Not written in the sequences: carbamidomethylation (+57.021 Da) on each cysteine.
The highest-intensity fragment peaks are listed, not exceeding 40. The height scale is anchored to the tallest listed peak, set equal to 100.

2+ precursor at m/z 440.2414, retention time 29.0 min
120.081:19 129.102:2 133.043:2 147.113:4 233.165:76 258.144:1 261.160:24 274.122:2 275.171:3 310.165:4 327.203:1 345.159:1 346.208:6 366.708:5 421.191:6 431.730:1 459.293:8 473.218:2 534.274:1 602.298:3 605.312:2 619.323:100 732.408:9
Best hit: FICLAQK, 99%
Precursor mass error: -0.2 ppm
Precursor neutral mass: 878.468 Da
Interpreted peaks: imm F at 120.081, y1-H2O at 129.102, imm C(cam) at 133.043, y1 at 147.113, a2 at 233.165, y2-NH3 at 258.144, b2 at 261.160, int(IC) at 274.122, y2 at 275.171, y5^2+ at 310.165, int(CLA) at 345.159, y3 at 346.208, y6^2+ at 366.708, b3 at 421.191, prec-NH3^2+ at 431.730, y4 at 459.293, int(CLAQ) at 473.218, b4 at 534.274, y5-NH3 at 602.298, b5 at 605.312, y5 at 619.323, y6 at 732.408

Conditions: Sample details: run type: standard. The spectra were recorded with HCD fragmentation. The sample consists of synthetic peptides.